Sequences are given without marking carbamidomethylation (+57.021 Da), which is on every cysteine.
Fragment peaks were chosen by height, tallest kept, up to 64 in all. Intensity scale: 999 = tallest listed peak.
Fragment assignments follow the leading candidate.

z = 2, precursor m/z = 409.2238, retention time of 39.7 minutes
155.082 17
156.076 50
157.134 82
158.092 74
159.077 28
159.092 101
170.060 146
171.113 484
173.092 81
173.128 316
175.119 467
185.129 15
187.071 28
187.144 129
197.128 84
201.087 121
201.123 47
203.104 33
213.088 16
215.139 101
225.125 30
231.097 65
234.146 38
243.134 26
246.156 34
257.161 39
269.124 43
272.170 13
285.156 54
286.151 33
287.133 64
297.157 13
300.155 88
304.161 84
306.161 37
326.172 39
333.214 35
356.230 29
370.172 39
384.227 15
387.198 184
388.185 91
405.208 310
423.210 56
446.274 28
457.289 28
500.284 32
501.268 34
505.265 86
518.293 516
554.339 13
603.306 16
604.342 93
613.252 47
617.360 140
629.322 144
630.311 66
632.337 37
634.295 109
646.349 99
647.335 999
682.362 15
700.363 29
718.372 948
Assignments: 647.335 is y5, 718.372 is y6, 518.293 is y4, 171.113 is b2, 175.119 is y1, 405.208 is y3, 387.198 is y3-H2O, 629.322 is y5-H2O, 187.144 is int LT-CO, 201.087 is int AE, 215.139 is int LT, 388.185 is y3-NH3, 300.155 is b3, 197.128 is int LT-H2O, 304.161 is y2, 173.092 is int AE-CO, 158.092 is y1-NH3, 630.311 is y5-NH3, 231.097 is int TE, 287.133 is y2-NH3, 501.268 is y4-NH3, 286.151 is y2-H2O, 203.104 is int TE-CO, 500.284 is y4-H2O, 225.125 is int EL-H2O, 700.363 is y6-H2O, 243.134 is int EL, 213.088 is int TE-H2O
Top hit: VAELTER - very high
Modified residues: none | Monoisotopic mass: 816.4341 Da | Bond coverage: 6 of 6 | Taxon: Ruegeria pomeroyi | Order taken from the database: none

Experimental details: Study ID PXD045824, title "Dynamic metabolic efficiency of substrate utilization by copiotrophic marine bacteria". Species listed for the study: Alteromonas macleodii and Ruegeria pomeroyi DSS-3. The sample: strain: DSS-3; material: cells; medium: acetate. Protease for the digest: trypsin. Data were collected on Orbitrap Fusion.